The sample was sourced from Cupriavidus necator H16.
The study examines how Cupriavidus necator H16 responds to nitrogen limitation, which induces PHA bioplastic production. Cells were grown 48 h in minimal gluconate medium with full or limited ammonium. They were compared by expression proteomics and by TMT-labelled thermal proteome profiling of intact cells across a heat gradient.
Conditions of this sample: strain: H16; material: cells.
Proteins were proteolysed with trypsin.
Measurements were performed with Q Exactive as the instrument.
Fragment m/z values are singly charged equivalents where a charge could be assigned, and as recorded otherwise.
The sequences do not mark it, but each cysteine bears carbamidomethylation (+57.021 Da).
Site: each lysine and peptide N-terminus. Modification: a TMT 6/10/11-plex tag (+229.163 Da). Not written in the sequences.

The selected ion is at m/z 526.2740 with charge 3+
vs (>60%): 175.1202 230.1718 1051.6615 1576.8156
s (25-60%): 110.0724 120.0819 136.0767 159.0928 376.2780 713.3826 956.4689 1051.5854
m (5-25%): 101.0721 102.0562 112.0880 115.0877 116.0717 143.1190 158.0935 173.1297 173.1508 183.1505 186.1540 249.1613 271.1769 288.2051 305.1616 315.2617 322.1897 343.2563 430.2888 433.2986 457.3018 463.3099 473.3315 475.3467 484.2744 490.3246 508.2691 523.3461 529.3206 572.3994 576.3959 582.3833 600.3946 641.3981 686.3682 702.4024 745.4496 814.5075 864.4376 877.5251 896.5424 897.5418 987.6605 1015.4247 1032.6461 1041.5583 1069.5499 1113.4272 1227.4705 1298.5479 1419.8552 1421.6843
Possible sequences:
- DRPDENIWFR	very strong, 98%
Elemental formula: C68[13C]4H106N19[15N]O20 | Calculated mass: 1575.7997 Da | Mass error: +0.3 ppm | Backbone bonds with an ion: 5 of 9 | Protein match: Formyl transferase (H16_B1641, Q0K0P8) | Residues: 34-43 | Species: Cupriavidus necator | Observed mass: 1575.800 Da | Stretches of unproven order: D1-D4, E5-N6
Marked peaks: y1 (175.1202), y2 (322.1897), y3 (508.2691), y6 (864.4376), b4 (713.3826), b6 (956.4689), b7 (1069.5499), y1-NH3 (158.0935), y2-NH3 (305.1616), b2-NH3 (484.2744), a7 (1041.5583), precursor (1576.8156), imm(E) (102.0562), imm(R-NH3) (112.0880), imm(F) (120.0819), imm(W) (159.0928), tag ion (230.1718)